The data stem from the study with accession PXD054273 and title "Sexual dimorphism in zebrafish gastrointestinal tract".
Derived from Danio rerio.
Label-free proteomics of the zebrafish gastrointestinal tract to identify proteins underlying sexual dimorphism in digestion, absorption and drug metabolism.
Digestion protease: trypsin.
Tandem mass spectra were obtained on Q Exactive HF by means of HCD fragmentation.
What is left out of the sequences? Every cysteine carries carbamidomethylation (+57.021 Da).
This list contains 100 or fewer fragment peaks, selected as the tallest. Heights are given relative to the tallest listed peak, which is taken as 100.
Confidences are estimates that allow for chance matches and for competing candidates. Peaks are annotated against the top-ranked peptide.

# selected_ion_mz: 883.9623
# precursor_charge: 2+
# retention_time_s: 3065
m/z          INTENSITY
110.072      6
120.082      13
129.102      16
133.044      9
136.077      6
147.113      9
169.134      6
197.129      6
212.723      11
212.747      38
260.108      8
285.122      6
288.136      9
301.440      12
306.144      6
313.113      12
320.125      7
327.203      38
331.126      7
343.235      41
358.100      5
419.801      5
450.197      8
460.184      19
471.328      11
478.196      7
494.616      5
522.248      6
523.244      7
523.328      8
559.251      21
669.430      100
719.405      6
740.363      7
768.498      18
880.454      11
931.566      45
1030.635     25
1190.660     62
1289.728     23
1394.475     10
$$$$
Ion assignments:
- 147.113: y1
- 343.235: y3
- 471.328: y4
- 669.430: y6
- 768.498: y7
- 931.566: y8
- 1030.635: y9
- 1190.660: y10
- 1289.728: y11
- 331.126: b4
- 478.196: b5
- 129.102: y1-H2O
- 313.113: b4-H2O
- 460.184: b5-H2O
- 559.251: b6-H2O
- 450.197: a5
- 169.134: internal VP-CO
- 197.129: internal VP
- 260.108: internal VC
- 288.136: internal GTF-H2O
- 306.144: internal GTF
- 327.203: internal PTK
- 523.328: internal PTKPV
- 120.082: F immonium
- 133.044: C(cam) immonium
- 136.077: Y immonium
Leading candidate: GDGTFVCVYVPTKPVK [99%]
PTMs: only the fixed ones | Elemental formula: C81H127N19O23S | Precursor mass error: +1.6 ppm | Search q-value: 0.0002 | Species: Danio rerio | Neutral mass: 1765.910 Da